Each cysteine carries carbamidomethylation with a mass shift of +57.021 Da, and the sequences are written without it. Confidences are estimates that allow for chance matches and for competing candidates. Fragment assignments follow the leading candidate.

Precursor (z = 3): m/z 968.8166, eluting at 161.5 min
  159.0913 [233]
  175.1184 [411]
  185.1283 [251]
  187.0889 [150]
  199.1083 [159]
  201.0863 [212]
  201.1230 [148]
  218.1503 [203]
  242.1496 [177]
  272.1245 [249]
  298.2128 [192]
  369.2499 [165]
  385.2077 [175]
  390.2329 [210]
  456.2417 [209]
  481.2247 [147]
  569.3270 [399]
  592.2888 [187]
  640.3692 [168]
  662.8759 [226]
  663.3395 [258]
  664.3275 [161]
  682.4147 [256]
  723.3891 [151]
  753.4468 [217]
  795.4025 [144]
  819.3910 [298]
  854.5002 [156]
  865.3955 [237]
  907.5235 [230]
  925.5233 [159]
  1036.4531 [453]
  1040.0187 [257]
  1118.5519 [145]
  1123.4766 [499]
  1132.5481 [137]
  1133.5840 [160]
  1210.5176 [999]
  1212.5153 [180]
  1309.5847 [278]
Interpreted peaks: 218.1503 -> y2 | 390.2329 -> y4 | 592.2888 -> y6 | 663.3395 -> y7 | 865.3955 -> y9 | 1036.4531 -> y11 | 1123.4766 -> y12 | 1210.5176 -> y13 | 1309.5847 -> y14 | 185.1283 -> b2 | 298.2128 -> b3 | 369.2499 -> b4 | 569.3270 -> b6 | 682.4147 -> b7 | 753.4468 -> b8 | 854.5002 -> b9 | 925.5233 -> b10 | 201.1230 -> y2-17 | 907.5235 -> b10-18 | 201.0863 -> internal AE | 272.1245 -> internal AEA | 385.2077 -> internal ALAE
Matches:
#1 LALAEALATALSQAAEAVSSGNSDASDATAK (99%)
Modifications: none
Monoisotopic mass: 2903.4360 Da
Error: -2.8 ppm
Intensity explained: 64%
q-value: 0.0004
Measured neutral mass: 2903.428 Da
Order not fixed by the main ion series: L1-A2, E5-A6, L11-A17, G21-N22, S23-D24, S26-D27, A28-T29, A30-K31

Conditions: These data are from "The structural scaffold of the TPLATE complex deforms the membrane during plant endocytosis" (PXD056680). The sample was sourced from Arabidopsis thaliana. Proteins were subjected to digestion with trypsin.